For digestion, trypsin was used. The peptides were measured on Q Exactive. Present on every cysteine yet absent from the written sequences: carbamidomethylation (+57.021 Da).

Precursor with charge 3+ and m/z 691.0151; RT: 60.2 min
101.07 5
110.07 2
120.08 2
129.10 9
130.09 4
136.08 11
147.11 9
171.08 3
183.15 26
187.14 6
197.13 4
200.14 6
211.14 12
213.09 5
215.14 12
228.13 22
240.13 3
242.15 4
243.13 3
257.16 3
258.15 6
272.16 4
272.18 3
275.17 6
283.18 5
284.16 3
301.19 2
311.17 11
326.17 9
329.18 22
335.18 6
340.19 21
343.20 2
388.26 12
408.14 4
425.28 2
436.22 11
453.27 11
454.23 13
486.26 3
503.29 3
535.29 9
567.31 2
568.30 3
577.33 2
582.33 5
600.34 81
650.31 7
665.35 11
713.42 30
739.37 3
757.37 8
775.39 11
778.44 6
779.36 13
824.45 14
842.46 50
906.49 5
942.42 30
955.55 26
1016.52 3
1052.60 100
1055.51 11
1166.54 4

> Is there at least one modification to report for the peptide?
No modification to report.

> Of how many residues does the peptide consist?
A total of 18 residues.

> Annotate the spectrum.
101.07: imm Q
129.10: y1-18
130.09: y1-17
136.08: imm Y
147.11: y1
240.13: int. VTG-18
258.15: int. VTG
335.18: y3
340.19: b3-17
343.20: int. TIQ
408.14: int. YED
436.22: y4
486.26: b4
535.29: y5
757.37: b7-18
775.39: b7
779.36: y7
942.42: y8
1016.52: b9
1055.51: y9
1166.54: y10-17

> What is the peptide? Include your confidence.
LDKESTTIQIYEDVTGMK
Conf.: confident, 99%
Looks chimeric with: GGLTPIELPDLQK [z=2] - b3 228.13, y2 275.17, b4 329.18, y3 388.26, y4 503.29, y5 600.34, y6 713.42, y7 842.46, y8 955.55, y9 1052.60